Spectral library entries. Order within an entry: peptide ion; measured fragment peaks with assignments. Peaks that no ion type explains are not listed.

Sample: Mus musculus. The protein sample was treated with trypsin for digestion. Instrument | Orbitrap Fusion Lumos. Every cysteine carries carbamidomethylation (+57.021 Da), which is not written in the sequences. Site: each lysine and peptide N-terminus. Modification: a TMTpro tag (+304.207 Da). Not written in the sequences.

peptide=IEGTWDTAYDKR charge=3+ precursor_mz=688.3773
(136.077 : 32) = imm Y
(159.092 : 48) = imm W
(175.120 : 91) = y1
(304.215 : 100) = y2^2+
(390.305 : 34) = a1
(418.303 : 44) = b1
(529.304 : 46) = y6^2+
(547.349 : 33) = b2
(604.368 : 21) = b3
(607.425 : 100) = y2
(677.418 : 18) = a4
(705.413 : 65) = b4
(1006.507 : 39) = b6
(1057.608 : 42) = y6
(1516.786 : 30) = y10
(1645.844 : 20) = y11
How sure: near certain

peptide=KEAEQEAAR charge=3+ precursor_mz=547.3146
(175.120 : 100) = y1
(317.195 : 50) = y3
(533.827 : 54) = b4^2+
(574.296 : 49) = y5
(597.854 : 21) = b5^2+
(662.371 : 37) = b6^2+
(774.379 : 51) = y7
(903.425 : 31) = y8
How sure: near certain